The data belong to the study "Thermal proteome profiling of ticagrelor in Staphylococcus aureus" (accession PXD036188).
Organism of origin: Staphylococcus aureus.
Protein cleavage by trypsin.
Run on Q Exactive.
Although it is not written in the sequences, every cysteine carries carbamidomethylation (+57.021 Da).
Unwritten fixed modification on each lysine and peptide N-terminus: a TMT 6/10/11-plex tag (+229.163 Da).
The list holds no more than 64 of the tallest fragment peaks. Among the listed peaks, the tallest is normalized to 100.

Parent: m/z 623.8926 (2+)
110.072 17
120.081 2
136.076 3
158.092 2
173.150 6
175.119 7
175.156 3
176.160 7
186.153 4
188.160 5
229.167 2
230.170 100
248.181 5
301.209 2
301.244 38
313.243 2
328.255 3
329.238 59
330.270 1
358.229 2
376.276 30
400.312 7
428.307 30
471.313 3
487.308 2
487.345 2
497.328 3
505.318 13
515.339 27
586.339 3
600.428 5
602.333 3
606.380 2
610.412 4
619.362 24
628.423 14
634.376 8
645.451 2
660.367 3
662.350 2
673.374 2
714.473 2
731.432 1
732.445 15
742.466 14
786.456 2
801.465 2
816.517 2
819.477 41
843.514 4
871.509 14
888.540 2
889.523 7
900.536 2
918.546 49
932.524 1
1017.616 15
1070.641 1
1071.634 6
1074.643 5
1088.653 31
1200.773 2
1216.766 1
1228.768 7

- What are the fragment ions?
  230.170 whole tag, 329.238 b1, 918.546 y6, 819.477 y5, 301.244 a1, 428.307 b2, 376.276 y1, 515.339 b3, 619.362 y3, 732.445 y4, 742.466 b5, 871.509 b6, 628.423 b4, 505.318 y2, 400.312 a2, 600.428 a4, 610.412 b4-H2O, 843.514 a6, 497.328 b3-H2O, 602.333 y3-NH3, 487.345 a3, 714.473 a5, 900.536 y6-H2O, 487.308 y2-H2O, 801.465 y5-H2O

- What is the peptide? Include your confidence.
  VVSLNEK, very strong

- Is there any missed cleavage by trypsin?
  No.

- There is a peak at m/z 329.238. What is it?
  m/z 329.238 is b1: the first residue (V), charge 1+.

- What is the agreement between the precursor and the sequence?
  Theory gives m/z 623.8922; the error is then +0.7 ppm.